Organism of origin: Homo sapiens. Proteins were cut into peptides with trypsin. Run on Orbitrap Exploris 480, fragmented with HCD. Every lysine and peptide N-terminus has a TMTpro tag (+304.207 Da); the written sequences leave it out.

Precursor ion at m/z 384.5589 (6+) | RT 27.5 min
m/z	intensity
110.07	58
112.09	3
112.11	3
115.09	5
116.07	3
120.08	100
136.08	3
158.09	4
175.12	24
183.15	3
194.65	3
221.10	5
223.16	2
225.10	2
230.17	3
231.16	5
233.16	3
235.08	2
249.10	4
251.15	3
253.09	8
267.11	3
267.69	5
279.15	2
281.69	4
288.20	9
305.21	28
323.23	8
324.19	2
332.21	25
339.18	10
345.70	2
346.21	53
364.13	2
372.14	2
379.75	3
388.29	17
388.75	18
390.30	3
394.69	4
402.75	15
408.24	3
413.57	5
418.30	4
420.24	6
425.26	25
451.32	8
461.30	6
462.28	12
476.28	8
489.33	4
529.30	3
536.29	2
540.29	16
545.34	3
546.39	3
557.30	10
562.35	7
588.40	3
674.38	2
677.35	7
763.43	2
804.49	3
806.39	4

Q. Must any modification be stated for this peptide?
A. None to report.

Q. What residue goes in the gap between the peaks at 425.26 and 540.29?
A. Gap of 115.03 observed, consistent with residue mass 115.03 for aspartate (D).

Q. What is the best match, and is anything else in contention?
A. RTELFLKEHDHLR [99%]

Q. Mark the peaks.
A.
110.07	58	imm. H
112.09	3	imm. R-NH3
112.11	3	none
115.09	5	none
116.07	3	none
120.08	100	imm. F
136.08	3	none
158.09	4	y1-NH3
175.12	24	y1
183.15	3	none
194.65	3	none
221.10	5	none
223.16	2	HL-CO internal
225.10	2	HD-CO internal
230.17	3	none
231.16	5	b1^2
233.16	3	none
235.08	2	none
249.10	4	EH-H2O internal
251.15	3	HL internal
253.09	8	HD internal
267.11	3	EH internal
267.69	5	none
279.15	2	none
281.69	4	b2^2
288.20	9	y2
305.21	28	cleaved tag
323.23	8	none
324.19	2	none
332.21	25	none
339.18	10	y5^2
345.70	2	none
346.21	53	b3^2
364.13	2	none
372.14	2	none
379.75	3	none
388.29	17	none
388.75	18	none
390.30	3	none
394.69	4	y6-H2O^2
402.75	15	b4^2
408.24	3	y3-NH3
413.57	5	y7^3
418.30	4	none
420.24	6	none
425.26	25	y3
451.32	8	none
461.30	6	none
462.28	12	none
476.28	8	b5^2
489.33	4	none
529.30	3	none
536.29	2	none
540.29	16	y4
545.34	3	b2-NH3
546.39	3	LK internal
557.30	10	none
562.35	7	KE internal
588.40	3	none
674.38	2	b3-NH3
677.35	7	y5
763.43	2	none
804.49	3	b4
806.39	4	y6

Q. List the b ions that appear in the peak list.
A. b1, b2, b3, b4 and b5.

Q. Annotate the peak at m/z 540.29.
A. The ion observed at m/z 540.29 is y4. It represents the last 4 residues (DHLR), charge 1+.

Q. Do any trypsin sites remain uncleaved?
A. 2, on the C-terminal side of R1 and K7.

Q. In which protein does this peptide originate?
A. Golgi SNAP receptor complex member 1 (GOSR1, O95249), residues 159 to 171.